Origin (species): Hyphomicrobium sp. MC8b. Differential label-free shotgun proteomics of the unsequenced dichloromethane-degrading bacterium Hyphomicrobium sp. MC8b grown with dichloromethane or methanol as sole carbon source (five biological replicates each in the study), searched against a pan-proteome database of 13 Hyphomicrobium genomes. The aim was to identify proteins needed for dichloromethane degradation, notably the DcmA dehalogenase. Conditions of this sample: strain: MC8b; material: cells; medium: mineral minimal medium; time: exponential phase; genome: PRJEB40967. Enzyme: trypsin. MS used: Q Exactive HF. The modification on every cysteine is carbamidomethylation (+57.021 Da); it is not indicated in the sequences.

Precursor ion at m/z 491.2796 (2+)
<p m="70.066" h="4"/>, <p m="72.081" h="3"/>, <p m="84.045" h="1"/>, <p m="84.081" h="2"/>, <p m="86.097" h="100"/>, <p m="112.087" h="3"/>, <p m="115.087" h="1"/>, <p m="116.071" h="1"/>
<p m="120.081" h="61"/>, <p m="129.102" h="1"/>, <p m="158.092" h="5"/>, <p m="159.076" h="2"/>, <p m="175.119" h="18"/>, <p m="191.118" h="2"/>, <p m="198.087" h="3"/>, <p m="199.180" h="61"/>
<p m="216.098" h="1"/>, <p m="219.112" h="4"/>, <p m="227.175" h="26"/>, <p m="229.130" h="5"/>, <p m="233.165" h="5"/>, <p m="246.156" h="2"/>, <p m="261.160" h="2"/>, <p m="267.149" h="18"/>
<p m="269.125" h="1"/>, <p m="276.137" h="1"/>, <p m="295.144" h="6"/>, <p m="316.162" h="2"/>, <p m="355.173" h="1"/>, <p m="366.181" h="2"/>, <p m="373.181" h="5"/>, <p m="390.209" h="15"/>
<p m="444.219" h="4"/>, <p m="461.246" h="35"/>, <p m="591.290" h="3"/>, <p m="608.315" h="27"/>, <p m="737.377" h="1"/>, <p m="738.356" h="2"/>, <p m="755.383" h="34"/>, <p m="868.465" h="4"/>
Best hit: LLFFAGSAR, 0.99
Modified residues: none; Theoretical neutral mass: 980.5444 Da; Precursor mass error: +0.3 ppm; Matched intensity: 96%; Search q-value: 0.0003; Order not fixed by the main ion series: G6-S7
Ions assigned: 86.097: imm(L/I); 112.087: imm(R-NH3); 120.081: imm(F); 158.092: y1-NH3; 159.076: SA internal; 175.119: y1; 191.118: FA-CO internal; 198.087: AGS-H2O internal; 199.180: a2; 216.098: AGS internal; 219.112: FA internal; 227.175: b2; 229.130: y2-NH3; 233.165: LF-CO internal; 246.156: y2; 261.160: LF internal; 267.149: FF-CO internal; 295.144: FF internal; 316.162: y3-NH3; 366.181: FFA internal; 373.181: y4-NH3; 390.209: y4; 444.219: y5-NH3; 461.246: y5; 591.290: y6-NH3; 608.315: y6; 737.377: y7-H2O; 738.356: y7-NH3; 755.383: y7; 868.465: y8